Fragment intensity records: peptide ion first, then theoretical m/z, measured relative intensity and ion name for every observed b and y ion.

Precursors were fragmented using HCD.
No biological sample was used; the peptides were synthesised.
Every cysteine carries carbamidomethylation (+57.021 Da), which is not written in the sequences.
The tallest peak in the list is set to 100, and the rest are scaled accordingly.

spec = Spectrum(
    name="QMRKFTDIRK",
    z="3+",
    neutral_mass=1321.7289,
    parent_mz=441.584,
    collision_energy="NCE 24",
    peak_list={147.11: (32, "y1+"), 266.17: (9, "y4++"), 316.69: (29, "y5++"), 346.19: (40, "b5++"), 390.22: (41, "y6++"), 396.71: (12, "b6++"), 416.30: (100, "y3+"), 454.23: (56, "b7++"), 531.32: (46, "y4+"), 532.32: (39, "y8++"), 544.30: (29, "b4+"), 588.82: (24, "b9++"), 632.37: (60, "y5+"), 907.45: (9, "b7+")}
)

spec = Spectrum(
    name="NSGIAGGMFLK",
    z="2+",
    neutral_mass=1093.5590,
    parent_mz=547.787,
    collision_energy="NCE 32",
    peak_list={147.11: (27, "y1+"), 202.08: (94, "b2+"), 259.10: (58, "b3+"), 260.20: (25, "y2+"), 362.20: (1, "y7++"), 372.19: (10, "b4+"), 407.27: (13, "y3+"), 443.22: (2, "b5+"), 538.31: (3, "y4+"), 595.33: (9, "y5+"), 652.35: (45, "y6+"), 723.39: (100, "y7+"), 836.47: (10, "y8+"), 893.49: (35, "y9+"), 980.52: (5, "y10+")}
)

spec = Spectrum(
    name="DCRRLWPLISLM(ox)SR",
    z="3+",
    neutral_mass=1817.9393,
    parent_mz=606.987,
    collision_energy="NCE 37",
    peak_list={175.12: (100, "y1+"), 262.15: (31, "y2+"), 294.64: (33, "b4++"), 351.18: (17, "b5++"), 444.22: (40, "b6++"), 492.75: (13, "b7++"), 549.29: (47, "b8++"), 605.83: (29, "b9++"), 609.30: (52, "y5+"), 649.35: (77, "b10++"), 705.89: (41, "b11++"), 722.39: (44, "y6+"), 779.41: (13, "b12++"), 835.47: (17, "y7+"), 932.52: (22, "y8+")}
)

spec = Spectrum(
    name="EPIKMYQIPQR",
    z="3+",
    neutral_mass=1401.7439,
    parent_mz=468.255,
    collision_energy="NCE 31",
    peak_list={175.12: (14, "y1+"), 200.62: (14, "y3++"), 303.18: (6, "y2+"), 400.23: (100, "y3+"), 513.31: (14, "y4+"), 532.29: (2, "y8++"), 641.37: (3, "y5+"), 762.39: (4, "b6+"), 804.44: (2, "y6+"), 890.44: (1, "b7+"), 935.48: (2, "y7+")}
)